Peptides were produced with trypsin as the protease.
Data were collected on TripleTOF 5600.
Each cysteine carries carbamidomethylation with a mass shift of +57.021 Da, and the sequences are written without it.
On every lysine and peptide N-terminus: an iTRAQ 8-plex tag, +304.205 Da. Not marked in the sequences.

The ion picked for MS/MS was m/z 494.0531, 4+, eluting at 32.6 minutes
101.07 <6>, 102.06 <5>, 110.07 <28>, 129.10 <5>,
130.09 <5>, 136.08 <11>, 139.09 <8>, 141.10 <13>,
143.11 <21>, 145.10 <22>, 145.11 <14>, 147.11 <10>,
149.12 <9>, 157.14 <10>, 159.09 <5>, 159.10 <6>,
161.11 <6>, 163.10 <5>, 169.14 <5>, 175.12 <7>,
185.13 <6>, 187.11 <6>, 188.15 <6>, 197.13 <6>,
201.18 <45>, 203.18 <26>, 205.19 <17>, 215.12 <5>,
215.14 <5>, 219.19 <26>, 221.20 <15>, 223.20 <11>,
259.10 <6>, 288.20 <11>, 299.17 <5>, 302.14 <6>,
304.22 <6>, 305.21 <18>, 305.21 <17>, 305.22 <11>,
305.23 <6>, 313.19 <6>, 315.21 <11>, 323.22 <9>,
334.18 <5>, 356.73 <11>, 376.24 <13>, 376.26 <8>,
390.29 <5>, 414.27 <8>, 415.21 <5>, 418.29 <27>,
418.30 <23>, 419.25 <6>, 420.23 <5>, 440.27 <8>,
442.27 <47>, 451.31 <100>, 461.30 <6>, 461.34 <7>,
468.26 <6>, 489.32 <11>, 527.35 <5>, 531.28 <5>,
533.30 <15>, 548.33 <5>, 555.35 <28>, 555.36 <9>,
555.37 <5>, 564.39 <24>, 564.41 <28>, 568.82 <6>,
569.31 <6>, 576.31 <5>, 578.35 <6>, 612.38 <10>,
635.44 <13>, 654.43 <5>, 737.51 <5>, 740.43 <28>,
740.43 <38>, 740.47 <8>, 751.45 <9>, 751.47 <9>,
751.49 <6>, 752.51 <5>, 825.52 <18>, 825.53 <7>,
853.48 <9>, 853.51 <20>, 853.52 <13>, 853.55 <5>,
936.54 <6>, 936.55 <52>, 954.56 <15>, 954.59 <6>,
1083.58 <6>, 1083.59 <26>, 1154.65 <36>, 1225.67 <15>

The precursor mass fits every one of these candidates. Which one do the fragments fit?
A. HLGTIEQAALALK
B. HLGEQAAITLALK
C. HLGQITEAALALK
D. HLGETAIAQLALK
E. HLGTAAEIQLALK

Candidate C.

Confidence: 99%
Annotated peaks:
102.06: immonium E
110.07: immonium H
305.21: cleaved tag
414.27: a1
442.27: b1
451.31: y1
533.30: b7-H2O++
555.36: b2
564.41: y2
568.82: b8-H2O++
569.31: b8-NH3++
612.38: b3
635.44: y3
740.43: b4
825.52: a5
853.52: b5
936.55: b6-H2O
954.56: b6
1083.59: b7
1154.65: b8
1225.67: b9